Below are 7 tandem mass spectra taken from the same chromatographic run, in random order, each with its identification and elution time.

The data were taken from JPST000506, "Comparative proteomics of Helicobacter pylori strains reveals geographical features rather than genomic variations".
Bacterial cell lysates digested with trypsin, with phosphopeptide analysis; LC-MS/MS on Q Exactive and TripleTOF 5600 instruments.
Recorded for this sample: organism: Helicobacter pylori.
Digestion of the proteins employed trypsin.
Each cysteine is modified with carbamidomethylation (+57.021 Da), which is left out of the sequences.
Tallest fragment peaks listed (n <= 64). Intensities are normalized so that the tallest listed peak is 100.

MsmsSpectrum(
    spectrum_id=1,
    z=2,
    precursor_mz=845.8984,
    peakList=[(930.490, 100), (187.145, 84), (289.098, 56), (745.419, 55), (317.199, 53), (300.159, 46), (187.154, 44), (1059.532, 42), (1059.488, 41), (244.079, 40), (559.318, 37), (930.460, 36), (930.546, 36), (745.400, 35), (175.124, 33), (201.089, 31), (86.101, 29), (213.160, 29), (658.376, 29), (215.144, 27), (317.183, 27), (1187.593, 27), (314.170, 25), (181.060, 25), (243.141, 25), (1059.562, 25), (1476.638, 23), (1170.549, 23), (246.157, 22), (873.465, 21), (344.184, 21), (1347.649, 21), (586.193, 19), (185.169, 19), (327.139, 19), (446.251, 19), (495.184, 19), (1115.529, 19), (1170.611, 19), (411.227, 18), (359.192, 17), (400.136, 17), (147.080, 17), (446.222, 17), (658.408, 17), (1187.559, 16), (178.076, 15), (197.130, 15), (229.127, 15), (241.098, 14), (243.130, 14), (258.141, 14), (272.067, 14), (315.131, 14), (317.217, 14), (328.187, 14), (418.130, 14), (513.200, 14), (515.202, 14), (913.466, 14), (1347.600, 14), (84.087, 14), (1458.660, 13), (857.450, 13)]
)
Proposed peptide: TIECQEGQSVLEAAR (almost certain)
Assignments: 175.12 is y1; 246.16 is y2; 317.20 is y3; 446.22 is y4; 559.32 is y5; 658.38 is y6; 745.42 is y7; 873.47 is y8; 930.49 is y9; 1059.53 is y10; 1187.59 is y11; 1347.65 is y12; 1476.64 is y13; 215.14 is b2; 344.18 is b3; 229.13 is y2-NH3; 300.16 is y3-NH3; 913.47 is y9-NH3; 1170.55 is y11-NH3; 1458.66 is y13-H2O; 197.13 is b2-H2O; 187.15 is a2; 201.09 is int(EA); 213.16 is int(VL); 243.13 is int(IE); 289.10 is int(CQ); 314.17 is int(LEA); 315.13 is int(QEG)
Eluted at 9.9 min

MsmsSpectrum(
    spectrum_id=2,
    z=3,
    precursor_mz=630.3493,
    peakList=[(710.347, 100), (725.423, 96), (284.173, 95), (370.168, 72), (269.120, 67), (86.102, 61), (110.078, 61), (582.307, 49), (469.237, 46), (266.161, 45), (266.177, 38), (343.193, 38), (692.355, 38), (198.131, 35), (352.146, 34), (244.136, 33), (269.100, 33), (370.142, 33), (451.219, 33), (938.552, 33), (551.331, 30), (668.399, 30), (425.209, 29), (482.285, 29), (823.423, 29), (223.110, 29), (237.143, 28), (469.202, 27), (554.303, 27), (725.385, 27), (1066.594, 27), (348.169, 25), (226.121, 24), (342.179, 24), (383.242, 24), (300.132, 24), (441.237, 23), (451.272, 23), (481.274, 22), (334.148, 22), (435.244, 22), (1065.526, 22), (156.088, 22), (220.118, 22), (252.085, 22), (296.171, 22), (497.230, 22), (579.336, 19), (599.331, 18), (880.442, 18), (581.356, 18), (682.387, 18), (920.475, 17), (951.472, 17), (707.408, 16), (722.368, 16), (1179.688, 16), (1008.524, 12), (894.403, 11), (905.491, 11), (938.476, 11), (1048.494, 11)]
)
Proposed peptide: MHTVLQIGAGGVGSVVVHK (almost certain)
Assignments: 284.17 is y2; 383.24 is y3; 482.29 is y4; 581.36 is y5; 668.40 is y6; 725.42 is y7; 938.55 is y10; 1066.59 is y12; 1179.69 is y13; 269.10 is b2; 370.14 is b3; 469.24 is b4; 582.31 is b5; 710.35 is b6; 823.42 is b7; 880.44 is b8; 951.47 is b9; 1008.52 is b10; 1065.53 is b11; 266.16 is y2-H2O; 707.41 is y7-H2O; 352.15 is b3-H2O; 451.22 is b4-H2O; 692.36 is b6-H2O; 1048.49 is b11-NH3; 554.30 is a5; 343.19 is int(VGSV)
Eluted at 46.7 min

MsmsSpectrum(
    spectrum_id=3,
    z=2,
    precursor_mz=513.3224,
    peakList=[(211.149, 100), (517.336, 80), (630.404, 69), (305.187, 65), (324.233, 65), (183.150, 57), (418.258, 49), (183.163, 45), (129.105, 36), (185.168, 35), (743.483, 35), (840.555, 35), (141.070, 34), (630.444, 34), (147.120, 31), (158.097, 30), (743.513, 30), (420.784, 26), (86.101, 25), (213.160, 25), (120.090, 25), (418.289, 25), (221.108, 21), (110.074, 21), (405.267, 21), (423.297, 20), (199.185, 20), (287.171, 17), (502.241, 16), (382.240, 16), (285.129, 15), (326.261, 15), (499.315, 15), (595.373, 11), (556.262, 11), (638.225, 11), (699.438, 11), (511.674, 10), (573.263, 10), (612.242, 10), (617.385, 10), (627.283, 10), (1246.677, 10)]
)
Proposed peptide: NAPILVLGTK (almost certain)
Assignments: 305.19 is y3; 418.26 is y4; 517.34 is y5; 630.40 is y6; 743.51 is y7; 840.56 is y8; 420.78 is y8^2; 129.11 is y1-H2O; 287.17 is y3-H2O; 499.32 is y5-H2O; 158.10 is a2; 324.23 is int(PIL); 423.30 is int(PILV)
Eluted at 21.9 min

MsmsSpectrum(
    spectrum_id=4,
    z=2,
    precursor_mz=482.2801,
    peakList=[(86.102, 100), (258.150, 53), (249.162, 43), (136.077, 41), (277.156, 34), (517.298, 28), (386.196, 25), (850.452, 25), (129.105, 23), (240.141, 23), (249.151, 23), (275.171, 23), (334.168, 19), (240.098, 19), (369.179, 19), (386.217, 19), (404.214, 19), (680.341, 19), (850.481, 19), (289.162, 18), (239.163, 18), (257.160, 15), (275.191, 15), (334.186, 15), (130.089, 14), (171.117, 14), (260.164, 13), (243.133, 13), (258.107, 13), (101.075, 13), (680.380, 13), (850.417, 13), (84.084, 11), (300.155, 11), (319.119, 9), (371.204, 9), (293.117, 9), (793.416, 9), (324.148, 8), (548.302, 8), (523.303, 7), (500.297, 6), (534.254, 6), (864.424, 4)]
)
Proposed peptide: IGLYLEQK (almost certain)
Assignments: 275.17 is y2; 404.21 is y3; 517.30 is y4; 680.38 is y5; 793.42 is y6; 850.48 is y7; 171.12 is b2; 129.11 is y1-H2O; 130.09 is y1-NH3; 257.16 is y2-H2O; 258.15 is y2-NH3; 386.20 is y3-H2O; 534.25 is int(YLEQ); 136.08 is imm(Y)
Eluted at 5.9 min

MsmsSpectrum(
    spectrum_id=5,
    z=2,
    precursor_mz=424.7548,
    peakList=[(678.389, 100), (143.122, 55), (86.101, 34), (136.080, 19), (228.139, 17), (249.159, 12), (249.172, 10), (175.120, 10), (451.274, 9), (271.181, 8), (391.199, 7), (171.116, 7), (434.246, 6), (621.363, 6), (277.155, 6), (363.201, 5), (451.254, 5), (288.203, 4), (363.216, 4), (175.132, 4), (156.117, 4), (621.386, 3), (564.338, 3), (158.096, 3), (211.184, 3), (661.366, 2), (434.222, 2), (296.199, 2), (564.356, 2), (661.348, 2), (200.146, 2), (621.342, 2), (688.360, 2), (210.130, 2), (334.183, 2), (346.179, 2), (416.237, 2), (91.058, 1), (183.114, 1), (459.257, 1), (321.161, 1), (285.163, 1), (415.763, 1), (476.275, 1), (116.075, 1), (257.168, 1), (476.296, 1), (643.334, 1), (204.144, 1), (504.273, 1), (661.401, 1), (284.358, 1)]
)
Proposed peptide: GIGGLYIR (almost certain)
Assignments: 175.12 is y1; 288.20 is y2; 451.27 is y3; 564.36 is y4; 621.36 is y5; 678.39 is y6; 171.12 is b2; 228.14 is b3; 285.16 is b4; 158.10 is y1-NH3; 271.18 is y2-NH3; 434.25 is y3-NH3; 661.37 is y6-NH3; 210.13 is b3-H2O; 143.12 is a2; 200.15 is a3; 257.17 is a4; 415.76 is prec-H2O^2; 416.24 is prec-NH3^2; 249.16 is int(LY-CO); 277.16 is int(LY); 334.18 is int(GLY); 391.20 is int(GGLY); 136.08 is imm(Y)
Eluted at 13.3 min

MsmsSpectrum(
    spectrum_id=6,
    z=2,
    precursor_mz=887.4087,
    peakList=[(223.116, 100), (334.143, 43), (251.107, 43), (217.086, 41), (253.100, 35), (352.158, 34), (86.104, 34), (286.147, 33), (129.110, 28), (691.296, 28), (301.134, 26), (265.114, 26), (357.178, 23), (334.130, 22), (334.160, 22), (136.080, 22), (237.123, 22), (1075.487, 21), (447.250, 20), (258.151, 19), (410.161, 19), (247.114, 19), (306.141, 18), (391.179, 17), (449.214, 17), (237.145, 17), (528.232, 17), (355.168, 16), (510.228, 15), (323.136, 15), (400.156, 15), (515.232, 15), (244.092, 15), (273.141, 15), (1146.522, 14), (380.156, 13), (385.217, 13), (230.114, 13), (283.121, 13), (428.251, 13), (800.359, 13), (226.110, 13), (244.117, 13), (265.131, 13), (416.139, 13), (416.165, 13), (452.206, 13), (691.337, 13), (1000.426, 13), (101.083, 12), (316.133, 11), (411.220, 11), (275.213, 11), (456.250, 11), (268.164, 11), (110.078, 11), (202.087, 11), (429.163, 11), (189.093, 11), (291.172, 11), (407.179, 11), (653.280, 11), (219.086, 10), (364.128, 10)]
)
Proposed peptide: SYTYLAGDIVYHDEK (almost certain)
Assignments: 391.18 is y3; 528.23 is y4; 691.30 is y5; 1075.49 is y9; 1146.52 is y10; 251.11 is b2; 352.16 is b3; 515.23 is b4; 258.15 is y2-H2O; 510.23 is y4-H2O; 1000.43 is y8-H2O; 334.14 is b3-H2O; 223.12 is a2; 244.09 is int(AGD); 357.18 is int(LAGD)
Eluted at 51.9 min

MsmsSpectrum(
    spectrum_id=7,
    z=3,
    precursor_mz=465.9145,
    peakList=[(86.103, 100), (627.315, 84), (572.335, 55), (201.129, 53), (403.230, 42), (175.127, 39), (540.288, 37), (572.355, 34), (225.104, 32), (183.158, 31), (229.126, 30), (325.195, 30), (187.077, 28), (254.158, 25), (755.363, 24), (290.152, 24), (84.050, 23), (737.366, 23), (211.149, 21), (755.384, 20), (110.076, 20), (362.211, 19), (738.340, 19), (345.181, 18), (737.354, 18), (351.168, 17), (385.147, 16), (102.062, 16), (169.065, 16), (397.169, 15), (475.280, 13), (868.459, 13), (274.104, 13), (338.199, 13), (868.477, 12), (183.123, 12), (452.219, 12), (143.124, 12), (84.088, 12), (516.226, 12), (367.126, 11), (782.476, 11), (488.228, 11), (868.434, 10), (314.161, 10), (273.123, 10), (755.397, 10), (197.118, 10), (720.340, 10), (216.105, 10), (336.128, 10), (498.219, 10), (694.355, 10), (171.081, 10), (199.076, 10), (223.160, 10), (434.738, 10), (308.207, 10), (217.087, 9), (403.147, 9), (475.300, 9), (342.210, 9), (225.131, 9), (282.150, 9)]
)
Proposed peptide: EGLDLLQSHIDR (almost certain)
Assignments: 290.15 is y2; 403.23 is y3; 540.29 is y4; 627.32 is y5; 314.16 is y5^2; 755.38 is y6; 868.46 is y7; 434.74 is y7^2; 187.08 is b2; 273.12 is y2-NH3; 737.37 is y6-H2O; 738.34 is y6-NH3; 169.07 is b2-H2O; 282.15 is b3-H2O; 397.17 is b4-H2O
Eluted at 54.6 min